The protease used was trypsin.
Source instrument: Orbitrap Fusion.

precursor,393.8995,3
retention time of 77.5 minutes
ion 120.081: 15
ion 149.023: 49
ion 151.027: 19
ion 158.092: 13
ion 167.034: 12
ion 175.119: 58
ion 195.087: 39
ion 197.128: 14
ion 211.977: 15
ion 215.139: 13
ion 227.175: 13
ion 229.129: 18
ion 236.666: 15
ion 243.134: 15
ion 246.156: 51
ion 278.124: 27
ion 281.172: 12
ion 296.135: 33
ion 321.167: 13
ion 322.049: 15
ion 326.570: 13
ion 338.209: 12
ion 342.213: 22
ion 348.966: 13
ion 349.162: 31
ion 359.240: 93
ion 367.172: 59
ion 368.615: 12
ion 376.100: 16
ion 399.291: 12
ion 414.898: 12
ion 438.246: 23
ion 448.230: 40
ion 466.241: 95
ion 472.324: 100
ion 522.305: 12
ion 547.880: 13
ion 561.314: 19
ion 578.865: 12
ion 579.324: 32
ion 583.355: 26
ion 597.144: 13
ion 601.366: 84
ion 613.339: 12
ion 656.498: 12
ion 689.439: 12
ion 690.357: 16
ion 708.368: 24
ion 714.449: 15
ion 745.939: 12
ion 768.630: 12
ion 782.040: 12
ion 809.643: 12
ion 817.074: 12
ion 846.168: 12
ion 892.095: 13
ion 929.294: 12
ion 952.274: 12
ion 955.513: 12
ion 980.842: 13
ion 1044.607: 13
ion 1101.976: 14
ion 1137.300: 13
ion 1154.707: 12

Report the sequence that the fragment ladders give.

The 3+ precursor ion, m/z 393.8995, has neutral mass 1178.677 Da.

Stepping through the y ions from the C-terminus, beginning from water plus a proton (19.018):
y1 175.119: +156.101 = R
y2 246.156: +71.037 = A
y3 359.240: +113.084 = L/I
y4 472.324: +113.084 = L/I
y5 601.366: +129.042 = E
y6 714.449: +113.083 = L/I
From the final y ion to the whole peptide (MH+): 465.23 = an unread stretch

b series, reading in from the N-terminus, initial value a proton (1.007):
b2 195.087: +194.080 = a gap consistent with G + H
b3 296.135: +101.048 = T
b4 367.172: +71.037 = A
b5 466.241: +99.069 = V
b6 579.324: +113.083 = L/I
b7 708.368: +129.044 = E

Sequence with mass gaps: <gap 194.080>TAVLELLAR. Each L may be isoleucine.

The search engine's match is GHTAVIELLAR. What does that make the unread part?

194.080: GH, 194.080 by calculation
Whole peptide: calculated 1178.677 Da, measured 1178.677.

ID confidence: very strong, 99%
Peaks accounted for: y4 (472.324); b5 (466.241); y3 (359.240); y5 (601.366); b4 (367.172); y1 (175.119); y2 (246.156); b5-H2O (448.230); b2 (195.087); b3 (296.135); b6 (579.324); b4-H2O (349.162); b3-H2O (278.124); y5-H2O (583.355); b7 (708.368); a5 (438.246); y3-NH3 (342.213); b6-H2O (561.314); y2-NH3 (229.129); b7-H2O (690.357); y6 (714.449); IE internal (243.134); y4++ (236.666); y1-NH3 (158.092); IE-CO internal (215.139); LL internal (227.175)